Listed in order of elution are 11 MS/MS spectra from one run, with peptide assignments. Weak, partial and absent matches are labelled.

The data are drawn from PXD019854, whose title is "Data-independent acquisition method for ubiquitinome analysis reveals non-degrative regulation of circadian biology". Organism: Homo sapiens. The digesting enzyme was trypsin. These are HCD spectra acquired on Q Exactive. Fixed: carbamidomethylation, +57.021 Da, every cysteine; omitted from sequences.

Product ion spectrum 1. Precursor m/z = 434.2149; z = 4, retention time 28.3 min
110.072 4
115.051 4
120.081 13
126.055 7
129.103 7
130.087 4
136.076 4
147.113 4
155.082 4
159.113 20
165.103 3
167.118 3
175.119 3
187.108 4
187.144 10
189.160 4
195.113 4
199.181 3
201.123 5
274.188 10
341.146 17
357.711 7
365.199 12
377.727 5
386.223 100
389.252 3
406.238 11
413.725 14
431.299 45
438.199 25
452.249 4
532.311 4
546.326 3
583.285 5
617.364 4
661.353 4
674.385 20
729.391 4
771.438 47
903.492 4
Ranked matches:
1) IFQGNK(+114.04)DYHQDVR - good, 90%
Fragment matches:
110.072 4 Imm-H
115.051 4 unknown
120.081 13 Imm-F
126.055 7 unknown
129.103 7 unknown
130.087 4 unknown
136.076 4 Imm-Y
147.113 4 unknown
155.082 4 unknown
159.113 20 unknown
165.103 3 unknown
167.118 3 unknown
175.119 3 y1
187.108 4 unknown
187.144 10 unknown
189.160 4 unknown
195.113 4 y3^2+
199.181 3 unknown
201.123 5 unknown
274.188 10 y2
341.146 17 unknown
357.711 7 unknown
365.199 12 unknown
377.727 5 unknown
386.223 100 unknown
389.252 3 unknown
406.238 11 unknown
413.725 14 unknown
431.299 45 unknown
438.199 25 unknown
452.249 4 unknown
532.311 4 unknown
546.326 3 unknown
583.285 5 unknown
617.364 4 unknown
661.353 4 unknown
674.385 20 unknown
729.391 4 unknown
771.438 47 unknown
903.492 4 unknown

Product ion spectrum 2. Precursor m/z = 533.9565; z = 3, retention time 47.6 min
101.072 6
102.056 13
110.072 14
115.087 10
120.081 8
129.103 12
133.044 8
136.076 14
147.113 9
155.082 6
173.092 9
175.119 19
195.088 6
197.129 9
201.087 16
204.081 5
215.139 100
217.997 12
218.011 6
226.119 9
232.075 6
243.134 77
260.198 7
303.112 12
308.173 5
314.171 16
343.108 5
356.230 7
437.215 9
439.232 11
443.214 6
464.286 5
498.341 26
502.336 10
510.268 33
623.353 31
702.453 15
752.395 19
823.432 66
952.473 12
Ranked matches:
1) LECAAAGPQSLK(+114.04)LK - good, 90%
Fragment matches:
101.072 6 Imm-Q
102.056 13 Imm-E
110.072 14 unknown
115.087 10 unknown
120.081 8 unknown
129.103 12 y1-H2O
133.044 8 Imm-C(cam)
136.076 14 unknown
147.113 9 y1
155.082 6 unknown
173.092 9 unknown
175.119 19 unknown
195.088 6 unknown
197.129 9 unknown
201.087 16 unknown
204.081 5 unknown
215.139 100 a2
217.997 12 unknown
218.011 6 unknown
226.119 9 int AGP
232.075 6 unknown
243.134 77 b2
260.198 7 y2
303.112 12 int CAA
308.173 5 unknown
314.171 16 unknown
343.108 5 unknown
356.230 7 unknown
437.215 9 unknown
439.232 11 unknown
443.214 6 unknown
464.286 5 y7^2+
498.341 26 unknown
502.336 10 y3
510.268 33 unknown
623.353 31 unknown
702.453 15 y5
752.395 19 unknown
823.432 66 unknown
952.473 12 unknown

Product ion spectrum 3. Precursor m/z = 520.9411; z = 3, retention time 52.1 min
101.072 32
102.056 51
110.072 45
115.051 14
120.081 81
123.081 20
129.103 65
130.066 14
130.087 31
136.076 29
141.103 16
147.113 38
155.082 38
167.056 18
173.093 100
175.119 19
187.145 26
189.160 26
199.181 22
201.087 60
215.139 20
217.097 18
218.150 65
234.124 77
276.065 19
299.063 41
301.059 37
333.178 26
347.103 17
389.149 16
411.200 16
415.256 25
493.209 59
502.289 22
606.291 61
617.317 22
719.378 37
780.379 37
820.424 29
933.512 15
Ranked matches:
1) AEQGK(+114.04)LTLLCDAK - firm, 99%
Fragment matches:
101.072 32 Imm-Q
102.056 51 Imm-E
110.072 45 unknown
115.051 14 unknown
120.081 81 unknown
123.081 20 unknown
129.103 65 y1-H2O
130.066 14 unknown
130.087 31 y1-NH3
136.076 29 unknown
141.103 16 unknown
147.113 38 y1
155.082 38 unknown
167.056 18 unknown
173.093 100 a2
175.119 19 unknown
187.145 26 unknown
189.160 26 unknown
199.181 22 unknown
201.087 60 b2
215.139 20 unknown
217.097 18 unknown
218.150 65 y2
234.124 77 unknown
276.065 19 unknown
299.063 41 unknown
301.059 37 unknown
333.178 26 y3
347.103 17 int CDA
389.149 16 int LCD
411.200 16 unknown
415.256 25 unknown
493.209 59 y4
502.289 22 unknown
606.291 61 y5
617.317 22 unknown
719.378 37 y6
780.379 37 unknown
820.424 29 y7
933.512 15 y8

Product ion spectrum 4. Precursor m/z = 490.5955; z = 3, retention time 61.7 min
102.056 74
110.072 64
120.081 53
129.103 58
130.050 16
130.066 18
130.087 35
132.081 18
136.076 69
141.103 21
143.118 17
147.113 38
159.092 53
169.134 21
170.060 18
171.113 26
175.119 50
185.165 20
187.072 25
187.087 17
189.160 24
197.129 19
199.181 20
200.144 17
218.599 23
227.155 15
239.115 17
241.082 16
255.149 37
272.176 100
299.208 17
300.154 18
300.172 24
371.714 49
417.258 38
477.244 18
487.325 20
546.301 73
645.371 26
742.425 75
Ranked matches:
1) WILGEEPVEK(+114.04)R - firm, 99%
Fragment matches:
102.056 74 Imm-E
110.072 64 unknown
120.081 53 unknown
129.103 58 unknown
130.050 16 unknown
130.066 18 unknown
130.087 35 unknown
132.081 18 unknown
136.076 69 unknown
141.103 21 unknown
143.118 17 unknown
147.113 38 unknown
159.092 53 Imm-W
169.134 21 unknown
170.060 18 unknown
171.113 26 unknown
175.119 50 y1
185.165 20 unknown
187.072 25 unknown
187.087 17 unknown
189.160 24 unknown
197.129 19 unknown
199.181 20 unknown
200.144 17 unknown
218.599 23 unknown
227.155 15 unknown
239.115 17 unknown
241.082 16 unknown
255.149 37 unknown
272.176 100 a2
299.208 17 unknown
300.154 18 int LGE
300.172 24 b2
371.714 49 y5^2+
417.258 38 y2
477.244 18 unknown
487.325 20 unknown
546.301 73 y3
645.371 26 y4
742.425 75 y5

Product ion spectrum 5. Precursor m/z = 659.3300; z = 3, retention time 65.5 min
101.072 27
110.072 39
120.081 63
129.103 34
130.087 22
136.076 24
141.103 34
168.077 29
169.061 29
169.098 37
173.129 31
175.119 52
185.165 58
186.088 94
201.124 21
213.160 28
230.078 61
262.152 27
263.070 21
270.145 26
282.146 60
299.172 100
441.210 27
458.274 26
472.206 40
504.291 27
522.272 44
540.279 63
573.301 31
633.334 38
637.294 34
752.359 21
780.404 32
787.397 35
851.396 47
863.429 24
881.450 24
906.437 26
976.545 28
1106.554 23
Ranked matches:
1) QGLPATSDIK(+114.04)DVDSLM(+15.99)R - good, 90%
Fragment matches:
101.072 27 a1
110.072 39 unknown
120.081 63 unknown
129.103 34 unknown
130.087 22 unknown
136.076 24 unknown
141.103 34 unknown
168.077 29 b2-H2O
169.061 29 b2-NH3
169.098 37 unknown
173.129 31 unknown
175.119 52 y1
185.165 58 unknown
186.088 94 b2
201.124 21 unknown
213.160 28 unknown
230.078 61 unknown
262.152 27 unknown
263.070 21 unknown
270.145 26 int PAT
282.146 60 b3-NH3
299.172 100 b3
441.210 27 unknown
458.274 26 y4-CH4SO
472.206 40 int PATSD
504.291 27 unknown
522.272 44 y4
540.279 63 unknown
573.301 31 y5-CH4SO
633.334 38 unknown
637.294 34 y5
752.359 21 b8-H2O
780.404 32 unknown
787.397 35 y7-CH4SO
851.396 47 y7
863.429 24 unknown
881.450 24 unknown
906.437 26 unknown
976.545 28 unknown
1106.554 23 unknown

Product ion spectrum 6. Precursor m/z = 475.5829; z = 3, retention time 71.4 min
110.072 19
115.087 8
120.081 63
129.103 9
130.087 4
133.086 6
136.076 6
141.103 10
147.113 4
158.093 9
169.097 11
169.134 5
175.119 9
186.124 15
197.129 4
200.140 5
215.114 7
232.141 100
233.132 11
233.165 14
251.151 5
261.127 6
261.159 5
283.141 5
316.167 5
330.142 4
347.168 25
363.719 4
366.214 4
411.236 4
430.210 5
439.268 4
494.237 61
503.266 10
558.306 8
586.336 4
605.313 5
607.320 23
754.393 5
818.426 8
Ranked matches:
1) M(+15.99)LK(+114.04)PAFIFDGR - firm, 99%
Fragment matches:
110.072 19 unknown
115.087 8 unknown
120.081 63 Imm-F
129.103 9 unknown
130.087 4 unknown
133.086 6 unknown
136.076 6 unknown
141.103 10 int PA-CO
147.113 4 unknown
158.093 9 y1-NH3
169.097 11 int PA
169.134 5 unknown
175.119 9 y1
186.124 15 unknown
197.129 4 b2-CH4SO
200.140 5 unknown
215.114 7 y2-NH3
232.141 100 y2
233.132 11 a2
233.165 14 int FI-CO
251.151 5 unknown
261.127 6 b2
261.159 5 int FI
283.141 5 unknown
316.167 5 int PAF
330.142 4 y3-NH3
347.168 25 y3
363.719 4 unknown
366.214 4 unknown
411.236 4 int K(+114.04)PA
430.210 5 unknown
439.268 4 b3-CH4SO
494.237 61 y4
503.266 10 b3
558.306 8 int K(+114.04)PAF
586.336 4 unknown
605.313 5 unknown
607.320 23 y5
754.393 5 y6
818.426 8 b6

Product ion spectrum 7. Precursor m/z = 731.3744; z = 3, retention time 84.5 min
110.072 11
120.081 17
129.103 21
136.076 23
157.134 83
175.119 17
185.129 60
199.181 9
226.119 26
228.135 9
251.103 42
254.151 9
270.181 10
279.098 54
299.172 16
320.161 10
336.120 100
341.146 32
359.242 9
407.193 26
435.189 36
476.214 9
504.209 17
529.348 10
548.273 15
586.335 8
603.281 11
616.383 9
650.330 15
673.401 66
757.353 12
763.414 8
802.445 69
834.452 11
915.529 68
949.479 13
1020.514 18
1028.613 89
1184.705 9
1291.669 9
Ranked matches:
1) ALNPQDYVATVADALK(+114.04)M(+15.99)NK - good, 85%
Fragment matches:
110.072 11 unknown
120.081 17 unknown
129.103 21 y1-H2O
136.076 23 Imm-Y
157.134 83 a2
175.119 17 unknown
185.129 60 b2
199.181 9 unknown
226.119 26 unknown
228.135 9 unknown
251.103 42 unknown
254.151 9 unknown
270.181 10 unknown
279.098 54 unknown
299.172 16 b3
320.161 10 unknown
336.120 100 unknown
341.146 32 int PQD
359.242 9 unknown
407.193 26 unknown
435.189 36 unknown
476.214 9 unknown
504.209 17 int PQDY
529.348 10 unknown
548.273 15 unknown
586.335 8 y4-CH4SO
603.281 11 int PQDYV
616.383 9 unknown
650.330 15 y4
673.401 66 unknown
757.353 12 unknown
763.414 8 y5
802.445 69 unknown
834.452 11 y6
915.529 68 unknown
949.479 13 y7
1020.514 18 y8
1028.613 89 unknown
1184.705 9 unknown
1291.669 9 y11
Likely interfering peptide: DYGVLLEGSGLALR/2 at m/z 731.90, with y1 175.12, b2 279.10, b3 336.12, y3 359.24, b4 435.19, y5 529.35, b5 548.27, y6 616.38, y7 673.40, y8 802.45, y9 915.53, y10 1028.61, y12 1184.71

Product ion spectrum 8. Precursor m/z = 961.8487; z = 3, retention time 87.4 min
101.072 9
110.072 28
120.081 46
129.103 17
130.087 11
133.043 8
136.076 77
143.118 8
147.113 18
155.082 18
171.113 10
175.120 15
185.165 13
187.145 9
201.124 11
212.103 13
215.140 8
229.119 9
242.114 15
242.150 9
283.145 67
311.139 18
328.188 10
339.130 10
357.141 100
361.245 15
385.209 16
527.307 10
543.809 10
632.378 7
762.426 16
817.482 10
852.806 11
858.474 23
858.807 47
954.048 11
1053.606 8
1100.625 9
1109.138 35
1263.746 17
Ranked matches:
1) YFPGSDPTLSVLQNTPIHVVK(+114.04)DTLK - good, 90%
Fragment matches:
101.072 9 Imm-Q
110.072 28 Imm-H
120.081 46 Imm-F
129.103 17 y1-H2O
130.087 11 y1-NH3
133.043 8 unknown
136.076 77 Imm-Y
143.118 8 unknown
147.113 18 y1
155.082 18 int PG
171.113 10 unknown
175.120 15 unknown
185.165 13 unknown
187.145 9 int TL-CO
201.124 11 int LS
212.103 13 unknown
215.140 8 int TL
229.119 9 unknown
242.114 15 int PGS
242.150 9 int LQ
283.145 67 a2
311.139 18 b2
328.188 10 unknown
339.130 10 unknown
357.141 100 int PGSD
361.245 15 y3
385.209 16 unknown
527.307 10 y8^2+
543.809 10 unknown
632.378 7 y10^2+
762.426 16 unknown
817.482 10 y6
852.806 11 unknown
858.474 23 y23^3+
858.807 47 y23^3+ M+1
954.048 11 unknown
1053.606 8 y8
1100.625 9 y19-NH3^2+
1109.138 35 y19^2+
1263.746 17 y10

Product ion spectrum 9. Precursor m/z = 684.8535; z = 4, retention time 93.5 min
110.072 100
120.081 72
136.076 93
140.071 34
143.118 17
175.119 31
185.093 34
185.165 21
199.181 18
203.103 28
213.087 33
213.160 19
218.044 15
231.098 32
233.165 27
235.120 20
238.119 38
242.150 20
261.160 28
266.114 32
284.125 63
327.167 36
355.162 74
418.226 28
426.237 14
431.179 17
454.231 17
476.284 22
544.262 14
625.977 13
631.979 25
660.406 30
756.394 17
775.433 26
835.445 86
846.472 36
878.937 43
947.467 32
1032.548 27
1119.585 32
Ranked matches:
1) TEEAIIYSYGFATIASAIPAYSK(+114.04)R - tentative, 60%
Fragment matches:
110.072 100 unknown
120.081 72 Imm-F
136.076 93 Imm-Y
140.071 34 unknown
143.118 17 unknown
175.119 31 y1
185.093 34 unknown
185.165 21 unknown
199.181 18 unknown
203.103 28 a2
213.087 33 b2-H2O
213.160 19 unknown
218.044 15 unknown
231.098 32 b2
233.165 27 unknown
235.120 20 unknown
238.119 38 unknown
242.150 20 unknown
261.160 28 unknown
266.114 32 unknown
284.125 63 unknown
327.167 36 unknown
355.162 74 unknown
418.226 28 y6^2+
426.237 14 unknown
431.179 17 b4
454.231 17 unknown
476.284 22 unknown
544.262 14 b5
625.977 13 unknown
631.979 25 unknown
660.406 30 unknown
756.394 17 unknown
775.433 26 unknown
835.445 86 y6
846.472 36 unknown
878.937 43 unknown
947.467 32 unknown
1032.548 27 unknown
1119.585 32 unknown
Likely interfering peptide: ETAAVIFLHGLGDTGHSWADALSTIR/4 at m/z 685.35, with y4 476.28, y6 660.41, y7 775.43, y8 846.47, y9 1032.55, y10 1119.59

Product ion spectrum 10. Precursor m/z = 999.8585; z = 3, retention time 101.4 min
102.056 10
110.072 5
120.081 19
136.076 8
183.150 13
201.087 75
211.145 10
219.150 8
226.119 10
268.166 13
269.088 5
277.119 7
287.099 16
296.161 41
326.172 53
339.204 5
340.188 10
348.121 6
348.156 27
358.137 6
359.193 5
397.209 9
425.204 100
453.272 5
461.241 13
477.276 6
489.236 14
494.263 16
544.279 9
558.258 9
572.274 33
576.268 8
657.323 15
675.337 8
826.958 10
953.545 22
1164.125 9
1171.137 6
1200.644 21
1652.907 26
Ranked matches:
1) (-17.03)-QLAEFVPLDYSVPIEIPTIK(+114.04)CKPDK - tentative, 50%
2) (-17.03)-QLAEFVPLDYSVPIEIPTIKCK(+114.04)PDK - tentative, 40%
Fragment matches under the best match:
102.056 10 Imm-E
110.072 5 unknown
120.081 19 Imm-F
136.076 8 Imm-Y
183.150 13 int PL-CO
201.087 75 int AE
211.145 10 int PL
219.150 8 unknown
226.119 10 unknown
268.166 13 a3
269.088 5 unknown
277.119 7 int EF
287.099 16 unknown
296.161 41 b3
326.172 53 int PLD
339.204 5 unknown
340.188 10 int PIE
348.121 6 unknown
348.156 27 int AEF
358.137 6 unknown
359.193 5 y3
397.209 9 a4
425.204 100 b4
453.272 5 int PIEI
461.241 13 int LAEF
477.276 6 unknown
489.236 14 int PLDY
494.263 16 unknown
544.279 9 a5
558.258 9 unknown
572.274 33 b5
576.268 8 int PLDYS
657.323 15 unknown
675.337 8 int PLDYSV
826.958 10 y13^2+
953.545 22 unknown
1164.125 9 y19^2+
1171.137 6 unknown
1200.644 21 y9
1652.907 26 y13

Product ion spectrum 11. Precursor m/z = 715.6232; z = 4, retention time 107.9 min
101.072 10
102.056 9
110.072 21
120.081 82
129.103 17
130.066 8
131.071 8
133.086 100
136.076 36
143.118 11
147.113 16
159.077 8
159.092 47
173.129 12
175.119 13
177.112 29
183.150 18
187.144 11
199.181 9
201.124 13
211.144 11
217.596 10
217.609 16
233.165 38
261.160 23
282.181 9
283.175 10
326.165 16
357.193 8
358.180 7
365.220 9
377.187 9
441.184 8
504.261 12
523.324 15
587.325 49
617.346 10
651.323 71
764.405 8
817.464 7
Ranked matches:
1) FLWGIVTPLATAFGTSSSSATLPLM(+15.99)M(+15.99)K - good, 90%
Fragment matches:
101.072 10 unknown
102.056 9 unknown
110.072 21 unknown
120.081 82 Imm-F
129.103 17 y1-H2O
130.066 8 unknown
131.071 8 unknown
133.086 100 unknown
136.076 36 unknown
143.118 11 unknown
147.113 16 y1
159.077 8 int GT
159.092 47 Imm-W
173.129 12 int VT-CO
175.119 13 unknown
177.112 29 unknown
183.150 18 int PL-CO
187.144 11 unknown
199.181 9 unknown
201.124 13 int VT
211.144 11 int PL
217.596 10 unknown
217.609 16 unknown
233.165 38 a2
261.160 23 b2
282.181 9 int PLA
283.175 10 unknown
326.165 16 y5^2+
357.193 8 int LWG
358.180 7 int PLM(+15.99)
365.220 9 unknown
377.187 9 y3-CH4SO
441.184 8 y3
504.261 12 b4
523.324 15 unknown
587.325 49 y5-CH4SO
617.346 10 b5
651.323 71 y5
764.405 8 y6
817.464 7 b7